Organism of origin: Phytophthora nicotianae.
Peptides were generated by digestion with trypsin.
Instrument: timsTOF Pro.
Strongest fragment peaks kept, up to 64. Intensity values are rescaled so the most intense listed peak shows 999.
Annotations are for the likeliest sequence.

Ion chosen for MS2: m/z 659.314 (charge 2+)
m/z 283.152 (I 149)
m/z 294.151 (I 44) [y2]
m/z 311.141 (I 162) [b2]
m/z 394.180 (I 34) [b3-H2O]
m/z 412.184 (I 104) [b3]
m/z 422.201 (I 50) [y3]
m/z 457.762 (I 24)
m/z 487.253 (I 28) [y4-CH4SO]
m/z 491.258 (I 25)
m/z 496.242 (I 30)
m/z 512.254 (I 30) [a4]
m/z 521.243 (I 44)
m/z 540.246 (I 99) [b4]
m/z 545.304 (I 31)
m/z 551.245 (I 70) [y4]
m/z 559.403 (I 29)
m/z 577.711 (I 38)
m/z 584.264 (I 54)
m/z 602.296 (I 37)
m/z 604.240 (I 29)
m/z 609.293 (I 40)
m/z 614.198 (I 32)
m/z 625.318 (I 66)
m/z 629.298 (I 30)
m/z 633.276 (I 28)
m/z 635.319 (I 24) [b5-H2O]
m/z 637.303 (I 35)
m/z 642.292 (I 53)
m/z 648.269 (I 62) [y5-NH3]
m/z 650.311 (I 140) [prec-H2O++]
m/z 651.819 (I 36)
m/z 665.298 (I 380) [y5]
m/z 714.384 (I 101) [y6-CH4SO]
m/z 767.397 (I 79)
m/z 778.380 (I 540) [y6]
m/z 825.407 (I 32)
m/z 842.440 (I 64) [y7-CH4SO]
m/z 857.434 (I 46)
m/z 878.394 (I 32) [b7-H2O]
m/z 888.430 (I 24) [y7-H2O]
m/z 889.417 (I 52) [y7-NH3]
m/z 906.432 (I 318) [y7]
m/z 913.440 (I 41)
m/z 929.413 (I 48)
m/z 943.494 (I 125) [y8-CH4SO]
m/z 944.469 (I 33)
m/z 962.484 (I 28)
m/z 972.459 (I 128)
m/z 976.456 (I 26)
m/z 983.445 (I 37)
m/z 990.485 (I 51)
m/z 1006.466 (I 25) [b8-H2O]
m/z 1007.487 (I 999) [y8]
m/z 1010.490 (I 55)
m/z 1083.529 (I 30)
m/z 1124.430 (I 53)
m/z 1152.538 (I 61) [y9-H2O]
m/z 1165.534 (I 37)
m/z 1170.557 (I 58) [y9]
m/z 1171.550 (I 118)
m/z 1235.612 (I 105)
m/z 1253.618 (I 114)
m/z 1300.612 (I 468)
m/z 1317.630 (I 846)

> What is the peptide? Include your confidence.
FYTQLNEQM[+15.9949]K (confidence 99%)